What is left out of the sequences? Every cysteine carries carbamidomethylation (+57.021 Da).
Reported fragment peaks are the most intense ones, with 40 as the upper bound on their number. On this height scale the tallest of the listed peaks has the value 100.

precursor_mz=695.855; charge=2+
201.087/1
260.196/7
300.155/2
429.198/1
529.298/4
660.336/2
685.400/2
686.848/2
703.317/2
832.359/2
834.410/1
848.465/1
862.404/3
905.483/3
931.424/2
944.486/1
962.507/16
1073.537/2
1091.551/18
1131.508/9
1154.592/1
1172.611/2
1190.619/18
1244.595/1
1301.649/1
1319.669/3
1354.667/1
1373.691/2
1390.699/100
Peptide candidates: {"AEVEGGYRPGDLK": "99%"}
Modifications: none
Elemental formula: C60H95N17O21
Matched intensity: 95%
Backbone bonds with an ion: 10 of 12
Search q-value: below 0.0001
From protein: Outer membrane protein (CCNA_03609, A0A0H3CCM9)
Protein positions: 81-93
Species: Caulobacter vibrioides
Observed mass: 1389.695 Da
Peak assignments: {"1390.70": "prec", "1190.62": "y11", "1091.55": "y10", "962.51": "y9", "1131.51": "b11", "260.20": "y2", "529.30": "y5", "905.48": "y8", "1319.67": "y12", "862.40": "b8", "660.34": "y12²⁺", "300.16": "b3", "1073.54": "y10-H2O", "685.40": "y6", "686.85": "prec-H2O²⁺", "1172.61": "y11-H2O", "1301.65": "y12-H2O", "1244.60": "b12", "848.47": "y7", "834.41": "a8", "429.20": "b4", "201.09": "b2"}

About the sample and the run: Species: Caulobacter vibrioides NA1000. The sample: strain: NA1000; material: whole cells. The proteins had been digested by trypsin. MS used: timsTOF Pro.